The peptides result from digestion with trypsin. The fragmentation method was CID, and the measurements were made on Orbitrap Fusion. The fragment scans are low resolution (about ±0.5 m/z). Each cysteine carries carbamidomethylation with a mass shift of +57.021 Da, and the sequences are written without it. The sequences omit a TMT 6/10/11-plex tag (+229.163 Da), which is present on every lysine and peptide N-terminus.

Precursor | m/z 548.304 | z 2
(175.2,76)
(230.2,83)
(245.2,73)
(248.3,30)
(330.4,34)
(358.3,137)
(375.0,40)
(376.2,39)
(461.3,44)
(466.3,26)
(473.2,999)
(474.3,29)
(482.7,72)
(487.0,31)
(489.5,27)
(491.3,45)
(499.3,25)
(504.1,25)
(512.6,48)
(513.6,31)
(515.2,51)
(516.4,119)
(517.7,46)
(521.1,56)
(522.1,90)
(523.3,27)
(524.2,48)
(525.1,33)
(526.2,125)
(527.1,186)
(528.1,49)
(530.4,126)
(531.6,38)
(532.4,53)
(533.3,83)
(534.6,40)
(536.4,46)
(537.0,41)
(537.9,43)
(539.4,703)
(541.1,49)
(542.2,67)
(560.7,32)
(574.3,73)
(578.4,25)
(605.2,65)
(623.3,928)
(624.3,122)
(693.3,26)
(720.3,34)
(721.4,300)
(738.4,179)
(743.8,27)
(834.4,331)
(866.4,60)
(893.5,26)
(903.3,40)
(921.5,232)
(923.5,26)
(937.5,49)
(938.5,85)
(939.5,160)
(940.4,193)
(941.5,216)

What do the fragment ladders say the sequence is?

The precursor is at m/z 548.304, its charge is 2+, and its neutral mass is 1094.593 Da.

In the y series, reading runs from the C-terminus and begins at water plus a proton (19.018):
y1 175.2: +156.2 = R
y 623.3: +448.1 = an open gap
y 738.4: +115.1 = D
Interval from the last y ion to the full peptide (MH+): 357.2 = Q with the terminal +229.16

The b ladder begins at 1.007 (a proton) and is read from the N-terminus:
b1 358.3: +357.3 = Q with the terminal +229.16
b2 473.2: +114.9 = D
b3 574.3: +101.1 = T
b4 721.4: +147.1 = F
b5 834.4: +113.0 = L/I
b6 921.5: +87.1 = S
MH+ minus water minus the last b ion: 156.1 = R

The sequence assigned to this spectrum is QDTFLSR, and its computed mass is 1094.592 Da. Telling L from I takes more than these masses.

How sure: 99%
Fragment ions:
175.2 → y1
358.3 → b1
473.2 → b2
474.3 → b2 M+1
539.4 → p-H2O++
574.3 → b3
623.3 → y5
624.3 → y5 M+1
720.3 → y6-H2O
721.4 → b4
738.4 → y6
834.4 → b5
893.5 → a6
921.5 → b6